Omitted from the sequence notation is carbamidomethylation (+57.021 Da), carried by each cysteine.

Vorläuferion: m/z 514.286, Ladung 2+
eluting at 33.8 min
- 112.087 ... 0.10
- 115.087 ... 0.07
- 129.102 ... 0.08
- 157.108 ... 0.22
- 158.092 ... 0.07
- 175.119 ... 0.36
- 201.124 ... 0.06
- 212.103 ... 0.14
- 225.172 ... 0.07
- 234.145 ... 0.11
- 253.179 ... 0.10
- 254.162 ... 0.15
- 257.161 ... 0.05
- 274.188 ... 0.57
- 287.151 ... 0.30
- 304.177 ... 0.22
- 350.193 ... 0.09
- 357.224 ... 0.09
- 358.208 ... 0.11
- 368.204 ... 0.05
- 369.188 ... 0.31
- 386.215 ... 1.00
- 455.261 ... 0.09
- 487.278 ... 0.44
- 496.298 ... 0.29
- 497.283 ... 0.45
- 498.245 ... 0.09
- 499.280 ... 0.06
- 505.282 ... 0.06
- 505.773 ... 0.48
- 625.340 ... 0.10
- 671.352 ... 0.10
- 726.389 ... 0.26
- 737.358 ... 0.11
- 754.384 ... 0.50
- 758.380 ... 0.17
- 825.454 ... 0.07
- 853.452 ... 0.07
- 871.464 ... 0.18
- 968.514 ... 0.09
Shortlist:
#1 RLSPGNEVR 99%
Modifications: none
Molecular formula: C42H74N16O14
Matched intensity: 46%
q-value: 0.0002
Source protein: Glutamine--tRNA ligase (glnS, A0A857DLR3)
Location: 410-418
Cleavage: one end was not made by the enzyme
Residues whose order the peaks leave open: P4-N6
Fragment annotation: 175.119 y1 | 274.188 y2 | 671.352 y6 | 758.380 y7 | 871.464 y8 | 357.224 b3 | 625.340 b6 | 754.384 b7 | 853.452 b8 | 157.108 y1-H2O | 158.092 y1-NH3 | 257.161 y2-NH3 | 737.358 b7-NH3 | 726.389 a7 | 825.454 a8 | 505.282 prec-H2O^2 | 505.773 prec-NH3^2 | 201.124 int. LS | 112.087 immonium R-NH3

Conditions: Origin (species): Dehalobacter restrictus. Digestion of the proteins employed trypsin. Fragmentation by HCD; spectra measured on Orbitrap Exploris 480.